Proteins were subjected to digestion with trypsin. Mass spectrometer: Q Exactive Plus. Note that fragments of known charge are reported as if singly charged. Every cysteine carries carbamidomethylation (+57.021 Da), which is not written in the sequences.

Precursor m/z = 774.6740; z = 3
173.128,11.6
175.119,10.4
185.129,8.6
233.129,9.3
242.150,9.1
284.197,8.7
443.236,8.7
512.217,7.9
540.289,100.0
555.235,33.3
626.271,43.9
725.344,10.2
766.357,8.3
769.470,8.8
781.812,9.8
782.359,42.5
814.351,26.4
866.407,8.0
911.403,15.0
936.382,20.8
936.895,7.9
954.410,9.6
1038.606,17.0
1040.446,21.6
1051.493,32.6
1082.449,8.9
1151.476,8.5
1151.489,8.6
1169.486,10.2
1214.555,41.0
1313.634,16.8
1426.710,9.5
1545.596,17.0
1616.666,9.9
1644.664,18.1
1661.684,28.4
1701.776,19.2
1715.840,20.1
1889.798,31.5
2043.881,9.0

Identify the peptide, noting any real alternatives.
EAGYRDDFQSLEEGVAGYCR 99%

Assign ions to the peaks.
175.119 → y1
555.235 → y4
626.271 → y5
725.344 → y6
782.359 → y7
911.403 → y8
1040.446 → y9
1082.449 → b9
1169.486 → b10
512.217 → y9-NH3++
936.382 → b8-H2O
1151.476 → b10-H2O

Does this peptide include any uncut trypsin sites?
1, namely after R5.

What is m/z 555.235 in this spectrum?
The peak at m/z 555.235 is the ion y4, which here means the last 4 residues (GYCR), charge 1+.

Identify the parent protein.
ADP-L-glycero-D-manno-heptose-6-epimerase (hldD, Q9HYQ8), residues 305 to 324.